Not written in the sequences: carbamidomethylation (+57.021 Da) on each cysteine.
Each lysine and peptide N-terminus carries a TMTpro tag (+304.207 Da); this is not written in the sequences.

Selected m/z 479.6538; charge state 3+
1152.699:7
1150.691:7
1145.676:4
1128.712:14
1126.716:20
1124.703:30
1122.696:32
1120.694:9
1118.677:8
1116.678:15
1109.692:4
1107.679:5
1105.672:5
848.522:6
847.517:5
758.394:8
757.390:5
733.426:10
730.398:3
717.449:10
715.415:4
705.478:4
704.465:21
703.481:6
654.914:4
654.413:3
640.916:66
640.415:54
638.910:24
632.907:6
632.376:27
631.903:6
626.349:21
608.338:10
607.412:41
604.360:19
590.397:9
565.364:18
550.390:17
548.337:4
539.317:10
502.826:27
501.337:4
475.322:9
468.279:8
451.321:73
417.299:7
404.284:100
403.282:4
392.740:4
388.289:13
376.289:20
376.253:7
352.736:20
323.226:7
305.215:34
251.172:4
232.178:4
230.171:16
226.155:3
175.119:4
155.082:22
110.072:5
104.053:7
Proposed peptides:
  AVELLRK, 85%
  AVEIIRK, 15%
These differ only by I and L, which have the same mass.
Mods: only the fixed ones
Molecular formula: C53[13C]14H119N13[15N]4O16
Backbone bonds with an ion: 5 of 6
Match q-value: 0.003
Measured neutral mass: 1435.940 Da
Residues the ladder does not order: L5-R6
Peak identities, assuming the first:
1152.699:7 "?"
1150.691:7 "?"
1145.676:4 "?"
1128.712:14 "?"
1126.716:20 "?"
1124.703:30 "?"
1122.696:32 "?"
1120.694:9 "?"
1118.677:8 "?"
1116.678:15 "?"
1109.692:4 "?"
1107.679:5 "?"
1105.672:5 "?"
848.522:6 "?"
847.517:5 "?"
758.394:8 "?"
757.390:5 "?"
733.426:10 "?"
730.398:3 "?"
717.449:10 "b_4"
715.415:4 "?"
705.478:4 "?"
704.465:21 "?"
703.481:6 "y_3-NH3"
654.914:4 "?"
654.413:3 "?"
640.916:66 "?"
640.415:54 "?"
638.910:24 "?"
632.907:6 "?"
632.376:27 "?"
631.903:6 "?"
626.349:21 "?"
608.338:10 "?"
607.412:41 "?"
604.360:19 "b_3"
590.397:9 "y_2-NH3"
565.364:18 "?"
550.390:17 "?"
548.337:4 "?"
539.317:10 "?"
502.826:27 "?"
501.337:4 "?"
475.322:9 "b_2"
468.279:8 "?"
451.321:73 "y_1"
417.299:7 "y_4++"
404.284:100 "?"
403.282:4 "?"
392.740:4 "?"
388.289:13 "?"
376.289:20 "?"
376.253:7 "b_1"
352.736:20 "?"
323.226:7 "?"
305.215:34 "tag ion"
251.172:4 "?"
232.178:4 "?"
230.171:16 "?"
226.155:3 "?"
175.119:4 "?"
155.082:22 "?"
110.072:5 "?"
104.053:7 "?"
Probably mixed in: VPMTPGVK (3+), giving b_2 = 501.337; y_2 = 550.390; y_3 = 607.412; b_3 = 632.376; y_4 = 704.465; b_4 = 733.426

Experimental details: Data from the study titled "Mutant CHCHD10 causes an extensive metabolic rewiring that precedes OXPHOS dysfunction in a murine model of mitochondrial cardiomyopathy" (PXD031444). Derived from Mus musculus. Sample conditions: material: heart. Protein digestion was performed with trypsin. Instrument: Orbitrap Fusion Lumos (fragmentation by HCD).